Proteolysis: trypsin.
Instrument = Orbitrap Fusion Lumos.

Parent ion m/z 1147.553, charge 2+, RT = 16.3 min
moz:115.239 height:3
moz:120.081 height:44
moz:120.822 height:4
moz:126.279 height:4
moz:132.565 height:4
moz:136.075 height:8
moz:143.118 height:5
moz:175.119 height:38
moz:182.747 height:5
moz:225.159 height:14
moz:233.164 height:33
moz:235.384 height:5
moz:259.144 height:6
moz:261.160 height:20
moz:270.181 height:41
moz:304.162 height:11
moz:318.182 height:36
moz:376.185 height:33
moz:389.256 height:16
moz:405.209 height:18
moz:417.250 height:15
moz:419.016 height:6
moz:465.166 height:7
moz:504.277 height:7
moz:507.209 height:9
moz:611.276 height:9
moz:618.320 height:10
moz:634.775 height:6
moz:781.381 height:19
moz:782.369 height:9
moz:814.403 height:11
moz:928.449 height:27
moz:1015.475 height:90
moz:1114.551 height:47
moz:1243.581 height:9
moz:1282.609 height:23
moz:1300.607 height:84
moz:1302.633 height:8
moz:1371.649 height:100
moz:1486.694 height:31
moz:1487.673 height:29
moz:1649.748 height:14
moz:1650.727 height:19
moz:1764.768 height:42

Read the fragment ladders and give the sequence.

Given a precursor m/z of 1147.553 and a charge of 2+, the neutral mass equals 2293.091 Da.

y series, read from the C-terminus, starting from water plus a proton (19.018):
y1 175.119: +156.101 = R
y2 304.162: +129.043 = E
y3 405.209: +101.047 = T
y4 504.277: +99.068 = V
y5 618.320: +114.043 = N
y6 781.381: +163.061 = Y
y7 928.449: +147.068 = F
y8 1015.475: +87.026 = S
y9 1114.551: +99.076 = V
y10 1243.581: +129.030 = E
y11 1300.607: +57.026 = G
y12 1371.649: +71.042 = A
y13 1486.694: +115.045 = D
y14 1649.748: +163.054 = Y
y15 1764.768: +115.020 = D
How far from the last y ion to MH+? 529.33 = a gap, not read here

The b-ion series, read from the N-terminus, with a start of 1.007 (one proton):
b ion 270.181: +269.174 = tentatively L/I + R, order unknown
b ion 417.250: +147.069 = F

b 417.250 plus y 1764.768 differs from the neutral mass plus two protons by 113.09 = L/I

These steps get as far as [269.174]FLDYDAGEVSFYNVTER, leaving the gaps open. L is written for L/I.

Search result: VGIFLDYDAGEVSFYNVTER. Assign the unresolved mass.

269.174: VGI, 269.174 by calculation
Calculated mass 2293.090 Da; observed 2293.091 Da.

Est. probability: 0.99
Annotation: 120.081 imm F, 136.075 imm Y, 175.119 y1+, 233.164 internal IF-CO, 261.160 internal IF, 270.181 b3+, 304.162 y2+, 318.182 internal GIF, 376.185 internal FLD, 389.256 a4+, 405.209 y3+, 417.250 b4+, 504.277 y4+, 507.209 internal LDYD, 618.320 y5+, 781.381 y6+, 928.449 y7+, 1015.475 y8+, 1114.551 y9+, 1243.581 y10+, 1282.609 y11-H2O+, 1300.607 y11+, 1371.649 y12+, 1486.694 y13+, 1649.748 y14+, 1764.768 y15+